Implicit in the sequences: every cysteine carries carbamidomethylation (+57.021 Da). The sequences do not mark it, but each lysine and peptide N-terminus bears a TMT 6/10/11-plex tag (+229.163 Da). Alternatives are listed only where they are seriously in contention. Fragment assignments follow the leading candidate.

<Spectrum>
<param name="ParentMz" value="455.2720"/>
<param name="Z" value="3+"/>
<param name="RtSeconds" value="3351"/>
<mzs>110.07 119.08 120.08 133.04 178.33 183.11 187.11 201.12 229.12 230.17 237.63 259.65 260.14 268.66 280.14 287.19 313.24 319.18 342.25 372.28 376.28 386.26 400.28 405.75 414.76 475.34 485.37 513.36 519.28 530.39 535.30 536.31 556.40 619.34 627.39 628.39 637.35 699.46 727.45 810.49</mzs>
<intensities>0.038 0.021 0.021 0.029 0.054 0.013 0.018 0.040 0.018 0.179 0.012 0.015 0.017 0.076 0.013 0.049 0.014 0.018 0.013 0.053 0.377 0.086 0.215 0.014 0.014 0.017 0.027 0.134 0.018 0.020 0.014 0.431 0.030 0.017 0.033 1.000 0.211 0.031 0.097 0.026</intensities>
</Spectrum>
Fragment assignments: b4 = 628.39, y2 = 536.31, y1 = 376.28, b2 = 400.28, y3 = 637.35, intact tag = 230.17, b3 = 513.36, b5 = 727.45, y2^2 = 268.66, a2 = 372.28, b1 = 287.19, int. VT = 201.12, a5 = 699.46, C(cam) immonium = 133.04, a3 = 485.37, b6-H2O = 810.49, y2-NH3 = 519.28, y3^2 = 319.18, int. LD = 229.12, y3-H2O = 619.34, y2-NH3^2 = 260.14, int. VT-H2O = 183.11
Putative peptide: GLLDVTCK, probability 0.99
Calculated mass: 1362.7947 Da; Error: -0.4 ppm; Backbone bonds with an ion: 7 of 7; From protein: S-phase kinase-associated protein 1 (SKP1, P63208); Residues: 114-121; Species: Homo sapiens; Precursor neutral mass: 1362.794 Da; Residues whose order the peaks leave open: none

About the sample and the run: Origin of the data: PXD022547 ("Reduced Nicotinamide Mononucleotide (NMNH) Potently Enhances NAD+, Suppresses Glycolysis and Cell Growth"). The sample analysed here came from Homo sapiens. Experimental condition: material: cultured cells. Digest: trypsin. Mass spectrometer Orbitrap Fusion Lumos, fragmentation HCD.